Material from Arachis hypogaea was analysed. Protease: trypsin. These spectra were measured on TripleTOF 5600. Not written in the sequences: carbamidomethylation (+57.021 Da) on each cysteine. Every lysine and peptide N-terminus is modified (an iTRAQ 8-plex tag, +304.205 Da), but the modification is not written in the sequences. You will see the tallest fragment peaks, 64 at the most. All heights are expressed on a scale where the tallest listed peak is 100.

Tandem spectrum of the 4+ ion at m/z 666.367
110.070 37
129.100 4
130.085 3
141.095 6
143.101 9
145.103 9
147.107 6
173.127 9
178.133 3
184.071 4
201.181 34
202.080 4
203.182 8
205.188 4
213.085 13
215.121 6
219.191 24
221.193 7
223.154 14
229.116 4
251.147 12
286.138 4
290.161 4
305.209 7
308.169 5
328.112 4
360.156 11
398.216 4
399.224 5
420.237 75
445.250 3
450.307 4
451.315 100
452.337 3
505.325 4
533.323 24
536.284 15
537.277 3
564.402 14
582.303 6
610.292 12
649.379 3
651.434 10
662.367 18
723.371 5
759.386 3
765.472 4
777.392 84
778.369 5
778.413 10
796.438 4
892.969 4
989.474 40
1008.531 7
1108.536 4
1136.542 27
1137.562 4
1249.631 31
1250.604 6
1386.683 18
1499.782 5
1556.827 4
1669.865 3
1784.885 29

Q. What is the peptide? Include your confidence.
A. DIEDPDFIHIGIDINSIK
Confidence: almost certain

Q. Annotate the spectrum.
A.
imm(H)	110.070
int NS-18	184.071
int NS	202.080
int DP	213.085
int ID	229.116
int GID	286.138
int HIG	308.169
int DPD	328.112
int PDF	360.156
int FIH	398.216
int IGID	399.224
b1	420.237
y1	451.315
a2	505.325
b2	533.323
y2	564.402
y3	651.434
b3	662.367
b4-18	759.386
y4	765.472
b4	777.392
b13(2+)	892.969
b6	989.474
b7	1136.542
b8	1249.631
b9	1386.683
b10	1499.782
b12	1669.865
b13	1784.885